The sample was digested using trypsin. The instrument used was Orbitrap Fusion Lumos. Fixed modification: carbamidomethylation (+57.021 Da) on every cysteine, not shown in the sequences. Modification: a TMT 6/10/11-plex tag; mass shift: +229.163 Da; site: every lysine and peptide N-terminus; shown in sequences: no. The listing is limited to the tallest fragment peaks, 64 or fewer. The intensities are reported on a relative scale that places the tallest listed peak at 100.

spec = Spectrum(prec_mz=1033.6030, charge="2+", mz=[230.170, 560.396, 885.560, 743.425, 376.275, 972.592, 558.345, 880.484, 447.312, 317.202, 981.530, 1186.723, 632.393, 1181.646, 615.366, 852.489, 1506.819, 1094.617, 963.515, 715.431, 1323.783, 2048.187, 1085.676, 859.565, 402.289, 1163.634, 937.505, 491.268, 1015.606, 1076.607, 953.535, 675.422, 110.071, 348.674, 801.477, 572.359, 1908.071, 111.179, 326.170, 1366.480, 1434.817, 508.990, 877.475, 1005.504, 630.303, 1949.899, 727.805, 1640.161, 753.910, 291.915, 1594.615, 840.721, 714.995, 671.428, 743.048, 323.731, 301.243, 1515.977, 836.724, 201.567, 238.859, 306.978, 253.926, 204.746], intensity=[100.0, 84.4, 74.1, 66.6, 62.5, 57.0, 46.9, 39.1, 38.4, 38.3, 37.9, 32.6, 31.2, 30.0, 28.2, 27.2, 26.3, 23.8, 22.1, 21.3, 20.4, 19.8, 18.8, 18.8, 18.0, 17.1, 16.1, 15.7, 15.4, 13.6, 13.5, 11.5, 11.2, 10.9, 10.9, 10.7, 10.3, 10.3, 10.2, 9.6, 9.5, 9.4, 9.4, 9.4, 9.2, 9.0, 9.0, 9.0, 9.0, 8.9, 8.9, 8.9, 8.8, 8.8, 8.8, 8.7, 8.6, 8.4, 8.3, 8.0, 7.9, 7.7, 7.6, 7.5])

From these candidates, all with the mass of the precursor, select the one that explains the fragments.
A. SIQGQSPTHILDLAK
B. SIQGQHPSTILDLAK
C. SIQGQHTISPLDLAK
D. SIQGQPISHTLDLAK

C, peptide SIQGQHTISPLDLAK. Match counts for b and y ions: 11 for A, 13 for B, 20 for C and 11 for D.

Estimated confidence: almost certain, 99%
Explained peaks: 376.275 [y(1)], 447.312 [y(2)], 560.396 [y(3)], 675.422 [y(4)], 885.560 [y(6)], 972.592 [y(7)], 1085.676 [y(8)], 1186.723 [y(9)], 1323.783 [y(10)], 317.202 [b(1)], 558.345 [b(3)], 615.366 [b(4)], 743.425 [b(5)], 880.484 [b(6)], 981.530 [b(7)], 491.268 [b(7)(2+)], 1094.617 [b(8)], 1181.646 [b(9)], 1506.819 [b(12)], 753.910 [b(12)(2+)], 1434.817 [y(11)-17], 963.515 [b(7)-18], 1076.607 [b(8)-18], 1163.634 [b(9)-18], 402.289 [a(2)], 715.431 [a(5)], 852.489 [a(6)], 953.535 [a(7)], 326.170 [int. PLD], 110.071 [imm. H], 230.170 [intact tag]